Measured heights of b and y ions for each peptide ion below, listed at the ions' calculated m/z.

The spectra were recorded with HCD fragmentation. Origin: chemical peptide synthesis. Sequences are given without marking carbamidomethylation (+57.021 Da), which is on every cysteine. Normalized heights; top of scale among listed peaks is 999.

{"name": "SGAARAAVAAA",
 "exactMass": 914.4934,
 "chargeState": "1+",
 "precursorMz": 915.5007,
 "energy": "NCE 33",
 "peak_mz": [161.092, 216.098, 287.135, 443.236, 514.273, 585.310, 629.373, 684.379, 700.410, 755.416, 771.447, 826.453],
 "relInt": [68, 246, 274, 999, 246, 192, 123, 219, 137, 383, 137, 698],
 "ion": ["y_2", "b_3", "b_4", "b_5", "b_6", "b_7", "y_7", "b_8", "y_8", "b_9", "y_9", "b_10"]}

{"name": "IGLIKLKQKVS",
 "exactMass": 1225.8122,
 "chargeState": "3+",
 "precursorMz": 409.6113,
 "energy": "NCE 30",
 "peak_mz": [106.050, 171.113, 205.118, 284.197, 333.213, 415.777, 461.272, 472.319, 525.376, 528.861, 557.371, 589.367, 702.451, 830.546, 943.630],
 "relInt": [30, 160, 60, 70, 50, 140, 50, 190, 90, 110, 999, 70, 100, 120, 30],
 "ion": ["y_1", "b_2", "y_2", "b_3", "y_3", "y_7++", "y_4", "y_8++", "b_5", "y_9++", "y_10++", "y_5", "y_6", "y_7", "y_8"]}

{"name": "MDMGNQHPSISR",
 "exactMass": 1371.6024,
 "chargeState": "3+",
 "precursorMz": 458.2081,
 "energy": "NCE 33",
 "peak_mz": [175.119, 247.075, 262.151, 280.164, 348.693, 375.235, 412.722, 462.267, 469.744, 498.254, 559.320, 563.775, 621.288, 696.379, 824.437, 938.480, 995.502],
 "relInt": [70, 240, 60, 70, 80, 30, 20, 90, 40, 230, 999, 200, 170, 200, 40, 10, 40],
 "ion": ["y_1", "b_2", "y_2", "y_5++", "y_6++", "y_3", "y_7++", "y_4", "y_8++", "y_9++", "y_5", "y_10++", "y_11++", "y_6", "y_7", "y_8", "y_9"]}

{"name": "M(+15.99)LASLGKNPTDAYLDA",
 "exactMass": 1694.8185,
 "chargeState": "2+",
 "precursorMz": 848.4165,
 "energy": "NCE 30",
 "peak_mz": [205.082, 261.127, 318.166, 332.164, 419.196, 481.229, 515.273, 532.280, 552.266, 572.787, 589.301, 608.306, 689.837, 717.396, 746.379, 831.439, 865.394, 1029.540, 1144.567, 1164.553, 1215.604, 1277.637, 1364.669, 1378.667],
 "relInt": [190, 999, 180, 629, 200, 70, 70, 90, 40, 390, 40, 729, 210, 100, 70, 200, 120, 100, 100, 180, 320, 80, 100, 160],
 "ion": ["y_2", "b_2", "y_3", "b_3", "b_4", "y_4", "b_10++", "b_5", "y_5", "b_11++", "b_6", "b_12++", "b_13++", "b_7", "b_14++", "b_8", "y_8", "b_10", "b_11", "y_11", "b_12", "y_12", "y_13", "b_13"]}

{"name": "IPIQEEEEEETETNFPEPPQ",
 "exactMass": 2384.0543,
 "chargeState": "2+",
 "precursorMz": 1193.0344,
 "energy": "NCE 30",
 "peak_mz": [147.076, 244.129, 341.182, 567.277, 581.329, 710.372, 714.346, 839.415, 968.457, 1097.500, 1226.542, 1327.590, 1456.633],
 "relInt": [30, 230, 999, 80, 10, 20, 30, 20, 30, 30, 40, 10, 20],
 "ion": ["y_1", "y_2", "y_3", "y_5", "b_5", "b_6", "y_6", "b_7", "b_8", "b_9", "b_10", "b_11", "b_12"]}

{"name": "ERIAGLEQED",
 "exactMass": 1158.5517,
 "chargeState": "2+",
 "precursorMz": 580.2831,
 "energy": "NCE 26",
 "peak_mz": [134.045, 263.087, 286.151, 320.692, 385.214, 391.146, 399.235, 449.243, 470.272, 513.764, 520.189, 527.294, 633.273, 640.378, 690.294, 761.331, 769.420, 874.415, 897.479, 1026.521],
 "relInt": [190, 220, 80, 30, 170, 150, 80, 190, 250, 230, 60, 110, 10, 839, 30, 20, 999, 10, 779, 60],
 "ion": ["y_1", "y_2", "b_2", "b_6++", "b_7++", "y_3", "b_3", "b_8++", "b_4", "b_9++", "y_4", "b_5", "y_5", "b_6", "y_6", "y_7", "b_7", "y_8", "b_8", "b_9"]}

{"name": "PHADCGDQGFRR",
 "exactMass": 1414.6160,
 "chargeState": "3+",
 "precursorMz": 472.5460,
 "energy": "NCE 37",
 "peak_mz": [175.119, 235.119, 268.159, 306.156, 332.188, 389.701, 418.212, 421.183, 498.227, 535.310, 555.741, 591.259, 659.789, 663.369, 753.262, 835.417, 995.448],
 "relInt": [290, 559, 20, 20, 999, 20, 50, 20, 759, 40, 270, 729, 140, 60, 20, 20, 10],
 "ion": ["y_1", "b_2", "y_4++", "b_3", "y_5++", "y_6++", "y_7++", "b_4", "y_8++", "y_4", "y_9++", "y_10++", "y_11++", "y_5", "b_7", "y_7", "y_8"]}

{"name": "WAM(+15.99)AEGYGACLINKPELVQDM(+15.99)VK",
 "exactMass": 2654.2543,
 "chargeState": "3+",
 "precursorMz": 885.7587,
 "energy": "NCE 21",
 "peak_mz": [258.124, 405.159, 476.196, 605.239, 825.324, 851.947, 915.976, 997.508, 1026.019, 1074.550, 1090.540, 1126.058, 1199.576, 1235.095],
 "relInt": [250, 375, 250, 375, 125, 125, 500, 250, 999, 250, 375, 500, 375, 125],
 "ion": ["b_2", "b_3", "b_4", "b_5", "b_7", "y_14++", "y_16++", "y_17++", "y_18++", "y_9", "y_19++", "y_20++", "y_21++", "y_22++"]}